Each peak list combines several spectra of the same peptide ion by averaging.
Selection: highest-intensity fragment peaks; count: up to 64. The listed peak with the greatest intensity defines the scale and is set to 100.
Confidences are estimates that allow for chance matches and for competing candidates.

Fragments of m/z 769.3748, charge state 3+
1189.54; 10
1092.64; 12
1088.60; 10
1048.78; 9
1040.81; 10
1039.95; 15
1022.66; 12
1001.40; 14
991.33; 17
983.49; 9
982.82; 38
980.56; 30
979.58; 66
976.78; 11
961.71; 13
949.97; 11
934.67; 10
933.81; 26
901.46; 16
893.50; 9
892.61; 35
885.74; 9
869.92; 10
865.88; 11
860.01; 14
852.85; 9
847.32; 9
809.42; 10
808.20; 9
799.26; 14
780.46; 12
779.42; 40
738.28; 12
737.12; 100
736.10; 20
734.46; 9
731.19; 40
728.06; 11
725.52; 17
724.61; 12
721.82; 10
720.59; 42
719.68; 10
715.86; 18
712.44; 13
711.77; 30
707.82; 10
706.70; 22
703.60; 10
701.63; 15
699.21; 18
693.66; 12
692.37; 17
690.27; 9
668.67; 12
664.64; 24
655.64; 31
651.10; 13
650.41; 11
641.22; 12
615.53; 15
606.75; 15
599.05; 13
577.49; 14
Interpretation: KKS[Phospho]FIDLTNSISLSDEC[Carbamidomethyl]IR
Probability correct: 45%
Lower-ranked matches: KKSFIDLTNS[Phospho]ISLSDEC[Carbamidomethyl]IR (40%); KKSFIDLT[Phospho]NSISLSDEC[Carbamidomethyl]IR (15%)
Positional isomers that this scan does not fully resolve.
What each peak is, assuming the first:
577.49	y4+ or b15+++
615.53	b11-H3PO4++
655.64	b11-H2O++
664.64	b11++
692.37	y5+
737.12	precursor-H3PO4+++
779.42	y6+
780.46	y6+ isotope
808.20	b14++
892.61	y7+
893.50	y7+ isotope
979.58	y8+
980.56	y8+ isotope
1092.64	y9+

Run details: Sample: Plasmodium falciparum. The spectra were recorded with CID fragmentation. Fragments were measured at unit resolution, so match them within 0.5 m/z.